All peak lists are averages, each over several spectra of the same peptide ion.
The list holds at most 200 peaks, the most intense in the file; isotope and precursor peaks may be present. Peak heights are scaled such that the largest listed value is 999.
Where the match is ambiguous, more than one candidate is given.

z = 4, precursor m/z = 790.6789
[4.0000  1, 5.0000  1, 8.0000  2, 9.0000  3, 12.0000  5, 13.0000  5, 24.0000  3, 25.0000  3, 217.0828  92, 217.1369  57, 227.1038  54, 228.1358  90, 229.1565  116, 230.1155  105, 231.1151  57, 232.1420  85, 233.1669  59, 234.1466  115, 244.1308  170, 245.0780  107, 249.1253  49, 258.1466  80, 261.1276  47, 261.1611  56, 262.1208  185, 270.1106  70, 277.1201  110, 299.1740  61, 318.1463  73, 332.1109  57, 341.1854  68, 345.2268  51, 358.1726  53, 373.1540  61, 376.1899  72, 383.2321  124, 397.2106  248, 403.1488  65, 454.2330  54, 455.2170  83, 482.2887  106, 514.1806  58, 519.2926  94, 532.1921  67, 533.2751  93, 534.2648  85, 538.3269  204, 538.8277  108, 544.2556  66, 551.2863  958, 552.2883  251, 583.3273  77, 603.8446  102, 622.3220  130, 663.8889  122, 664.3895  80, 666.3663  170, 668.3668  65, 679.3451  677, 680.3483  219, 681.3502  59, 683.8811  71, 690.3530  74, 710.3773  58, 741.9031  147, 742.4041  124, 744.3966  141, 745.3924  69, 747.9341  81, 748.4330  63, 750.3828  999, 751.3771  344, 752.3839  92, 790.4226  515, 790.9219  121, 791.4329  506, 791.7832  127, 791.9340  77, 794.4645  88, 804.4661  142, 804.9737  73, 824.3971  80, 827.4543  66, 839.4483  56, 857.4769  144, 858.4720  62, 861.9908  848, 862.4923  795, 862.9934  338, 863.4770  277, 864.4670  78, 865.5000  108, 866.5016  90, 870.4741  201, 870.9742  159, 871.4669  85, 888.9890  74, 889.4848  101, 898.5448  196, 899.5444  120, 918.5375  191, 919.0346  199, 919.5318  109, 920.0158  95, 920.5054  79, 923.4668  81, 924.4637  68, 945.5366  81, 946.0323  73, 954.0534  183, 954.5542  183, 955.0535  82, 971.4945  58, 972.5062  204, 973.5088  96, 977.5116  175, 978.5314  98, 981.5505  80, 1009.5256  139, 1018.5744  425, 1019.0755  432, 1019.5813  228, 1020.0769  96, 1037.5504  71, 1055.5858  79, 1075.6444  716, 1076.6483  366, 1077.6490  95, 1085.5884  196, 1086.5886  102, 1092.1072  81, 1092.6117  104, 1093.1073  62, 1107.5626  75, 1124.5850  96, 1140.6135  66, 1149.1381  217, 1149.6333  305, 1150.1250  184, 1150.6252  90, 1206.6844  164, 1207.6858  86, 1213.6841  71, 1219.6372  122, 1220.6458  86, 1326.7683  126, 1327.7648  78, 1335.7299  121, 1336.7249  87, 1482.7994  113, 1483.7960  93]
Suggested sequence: KDGQTTLLDLKLPALDLAEFNIAGAPGYSK (prob. 0.99)
Mods: none
Calculated mass: 3158.6863 Da
Explained intensity: 58%
Backbone bonds with an ion: 21 of 29
From protein: Alpha-2-macroglobulin (yfhM, P76578)
Taxon: Escherichia coli
Order taken from the database: K1-D2, G3-L7, P13-A14, L15-D16, S29-K30
Fragment assignments:
750.3828: y8
551.2863: y5
861.9908: b16++
862.4923: b16++ 13C
679.3451: y7
1019.0755: b19++ 13C
1018.5744: b19++
751.3771: y8 13C
862.9934: b16++ 13C2
1149.6333: b21++ 13C
552.2883: y5 13C
397.2106: y3
1019.5813: b19++ 13C2
680.3483: y7 13C
1149.1381: b21++
972.5062: b9
919.0346: b17++ 13C
1085.5884: b10
918.5375: b17++
262.1208: FN internal
1150.1250: b21++ 13C2
954.0534: b18++
954.5542: b18++ 13C
977.5116: y10
244.1308: b2
857.4769: b8
744.3966: b7
622.3220: y6
1326.7683: b12
663.8889: b12++
234.1466: y2
277.1201: EF internal
919.5318: b17++ 13C2
230.1155: QT internal
1092.6117: b20++ 13C
1086.5886: b10 13C
978.5314: y10 13C
973.5088: b9 13C
1124.5850: y11
1020.0769: b19++ 13C3
533.2751: y5-H2O
752.3839: y8 13C2
228.1358: NI internal
1150.6252: b21++ 13C3
534.2648: y5-NH3
955.0535: b18++ 13C2
1092.1072: b20++
747.9341: b14++
945.5366: b18-NH3++
664.3895: b12++ 13C
1327.7648: b12 13C
1107.5626: y11-NH3
318.1463: PGY internal
946.0323: b18-NH3++ 13C
1213.6841: b11
745.3924: b7 13C
1140.6135: b21-NH3++
748.4330: b14++ 13C
858.4720: b8 13C
1093.1073: b20++ 13C2
299.1740: NIA internal
681.3502: y7 13C2
710.3773: y14-H2O++
227.1038: b2-NH3
454.2330: y4
249.1253: EF-CO internal

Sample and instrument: Sample organism: Escherichia coli. Peptide fragmentation: HCD.